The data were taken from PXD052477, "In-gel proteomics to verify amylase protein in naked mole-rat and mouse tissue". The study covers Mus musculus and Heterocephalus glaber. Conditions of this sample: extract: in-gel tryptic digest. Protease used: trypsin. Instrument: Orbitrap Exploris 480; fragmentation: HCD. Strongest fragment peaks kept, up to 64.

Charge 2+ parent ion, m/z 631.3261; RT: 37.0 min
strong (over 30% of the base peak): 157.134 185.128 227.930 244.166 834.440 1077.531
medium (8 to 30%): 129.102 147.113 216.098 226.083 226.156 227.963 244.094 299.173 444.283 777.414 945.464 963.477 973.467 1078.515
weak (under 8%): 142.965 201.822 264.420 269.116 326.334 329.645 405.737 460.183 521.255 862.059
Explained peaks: y1 = 147.113, y2 = 244.166, y4 = 444.283, y7 = 777.414, y8 = 834.440, y9 = 963.477, y10 = 1077.531, b2 = 185.128, b3 = 299.173, y1-H2O = 129.102, y2-H2O = 226.156, y9-H2O = 945.464, a2 = 157.134, int. NE-CO = 216.098, int. NE-H2O = 226.083, int. NE = 244.094
Best hit: ALNEGGFQ(+0.98)SIPK, probability 95%
Modified residues: deamidation on Q8; Chemical formula: C56H88N14O19; Monoisotopic mass: 1260.6350 Da; Intensity explained: 72%; Bonds covered: 7 of 11; Order taken from the database: A1-L2, G6-Q8, S9-I10